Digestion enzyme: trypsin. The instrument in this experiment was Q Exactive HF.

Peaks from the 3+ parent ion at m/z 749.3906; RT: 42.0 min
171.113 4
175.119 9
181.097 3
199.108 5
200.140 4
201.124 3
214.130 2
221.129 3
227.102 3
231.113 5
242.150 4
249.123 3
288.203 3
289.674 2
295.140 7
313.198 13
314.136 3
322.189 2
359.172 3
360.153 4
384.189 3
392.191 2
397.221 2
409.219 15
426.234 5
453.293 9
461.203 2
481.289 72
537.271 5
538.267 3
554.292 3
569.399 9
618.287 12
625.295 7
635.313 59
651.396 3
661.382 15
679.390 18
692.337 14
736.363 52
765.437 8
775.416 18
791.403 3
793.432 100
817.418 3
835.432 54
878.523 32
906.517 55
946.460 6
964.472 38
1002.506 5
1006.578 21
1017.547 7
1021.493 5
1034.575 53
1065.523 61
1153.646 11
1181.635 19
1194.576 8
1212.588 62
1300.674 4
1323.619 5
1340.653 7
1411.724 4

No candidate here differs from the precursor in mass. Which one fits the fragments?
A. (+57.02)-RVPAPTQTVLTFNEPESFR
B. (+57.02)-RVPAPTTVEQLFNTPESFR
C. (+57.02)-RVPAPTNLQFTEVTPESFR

Candidate C.

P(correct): 90%
Fragment assignments:
| m/z | ion |
|---|---|
| 175.12 | y1 |
| 322.19 | y2 |
| 409.22 | y3 |
| 538.27 | y4 |
| 635.31 | y5 |
| 736.36 | y6 |
| 835.43 | y7 |
| 964.47 | y8 |
| 1065.52 | y9 |
| 1212.59 | y10 |
| 1340.65 | y11 |
| 214.13 | b1 |
| 313.20 | b2 |
| 481.29 | b4 |
| 289.67 | b5++ |
| 679.39 | b6 |
| 793.43 | b7 |
| 397.22 | b7++ |
| 906.52 | b8 |
| 1034.58 | b9 |
| 1181.64 | b10 |
| 1411.72 | b12 |
| 392.19 | y3-NH3 |
| 618.29 | y5-NH3 |
| 817.42 | y7-H2O |
| 946.46 | y8-H2O |
| 1194.58 | y10-H2O |
| 1323.62 | y11-NH3 |
| 661.38 | b6-H2O |
| 775.42 | b7-H2O |
| 1017.55 | b9-NH3 |
| 453.29 | a4 |
| 651.40 | a6 |
| 765.44 | a7 |
| 878.52 | a8 |
| 1006.58 | a9 |
| 1153.65 | a10 |
| 171.11 | int(PT-CO) |
| 181.10 | int(PT-H2O) |
| 199.11 | int(PT) |
| 201.12 | int(VT) |
| 221.13 | int(FT-CO) |
| 227.10 | int(PE) |
| 231.11 | int(FT-H2O) |
| 242.15 | int(LQ) |
| 249.12 | int(FT) |
| 314.14 | int(PES) |
| 384.19 | int(APTN) |
| 426.23 | int(PTNL) |
| 461.20 | int(PESF) |
| 554.29 | int(PTNLQ) |